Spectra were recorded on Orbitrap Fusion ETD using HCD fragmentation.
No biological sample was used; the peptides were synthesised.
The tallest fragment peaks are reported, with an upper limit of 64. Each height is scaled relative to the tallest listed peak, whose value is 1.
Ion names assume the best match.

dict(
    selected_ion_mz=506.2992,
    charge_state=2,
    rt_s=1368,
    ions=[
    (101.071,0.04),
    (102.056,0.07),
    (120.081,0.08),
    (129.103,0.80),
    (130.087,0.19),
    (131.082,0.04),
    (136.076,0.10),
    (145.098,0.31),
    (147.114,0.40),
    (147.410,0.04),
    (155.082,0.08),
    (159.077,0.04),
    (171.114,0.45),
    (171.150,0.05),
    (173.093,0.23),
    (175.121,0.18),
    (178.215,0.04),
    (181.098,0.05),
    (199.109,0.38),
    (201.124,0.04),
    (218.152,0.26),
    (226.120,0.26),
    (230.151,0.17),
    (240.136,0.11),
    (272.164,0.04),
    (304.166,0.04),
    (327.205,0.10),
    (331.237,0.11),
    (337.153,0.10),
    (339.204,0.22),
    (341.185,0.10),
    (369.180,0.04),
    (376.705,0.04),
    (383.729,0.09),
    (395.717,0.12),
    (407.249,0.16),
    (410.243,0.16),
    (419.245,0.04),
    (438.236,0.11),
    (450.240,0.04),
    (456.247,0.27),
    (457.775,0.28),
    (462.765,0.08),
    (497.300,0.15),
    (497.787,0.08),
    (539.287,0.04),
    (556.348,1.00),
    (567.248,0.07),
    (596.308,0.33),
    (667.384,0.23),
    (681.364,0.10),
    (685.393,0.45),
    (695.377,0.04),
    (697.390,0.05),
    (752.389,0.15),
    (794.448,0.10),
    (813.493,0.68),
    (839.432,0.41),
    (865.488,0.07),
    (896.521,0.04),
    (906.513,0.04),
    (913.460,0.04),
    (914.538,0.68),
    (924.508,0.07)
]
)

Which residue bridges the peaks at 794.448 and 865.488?
Gap: 71.040 | Match: alanine (A) | Residue mass: 71.037

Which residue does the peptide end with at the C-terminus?
Residue: lysine (K).

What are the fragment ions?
{"y1 +K": 147.114, "y2 +A": 218.152, "y3 +I": 331.237, "y4^2 +Q": 230.151, "y5 +P": 556.348, "y6 +E": 685.393, "y7 +K": 813.493, "y7^2": 407.249, "y8 +T": 914.538, "y8^2": 457.775, "b2 +PT": 199.109, "b3 +K": 327.205, "b4 +E": 456.247, "b6 +PQ": 681.364, "b6^2": 341.185, "b7 +I": 794.448, "b8 +A": 865.488, "y1-H2O": 129.103, "y1-NH3": 130.087, "y2-NH3": 201.124, "y6-H2O": 667.384, "y8-H2O": 896.521, "b2-H2O": 181.098, "b4-H2O": 438.236, "a2": 171.114, "p-H2O^2": 497.300, "p-NH3^2": 497.787, "internal PQ": 226.120, "internal PQI": 339.204, "internal PQIA": 410.243, "imm Q": 101.071, "imm E": 102.056}

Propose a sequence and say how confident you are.
1) PTKEPQIAK | firm, 99%

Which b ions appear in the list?
b2, b3, b4, b6, b7 and b8.

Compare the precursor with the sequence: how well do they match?
Taking 506.2953 as the calculated m/z, the error equals +7.7 ppm.

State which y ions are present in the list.
y1, y2, y3, y4, y5, y6, y7 and y8.

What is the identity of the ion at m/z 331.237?
m/z 331.237: y3, the last 3 residues (IAK), charge 1+.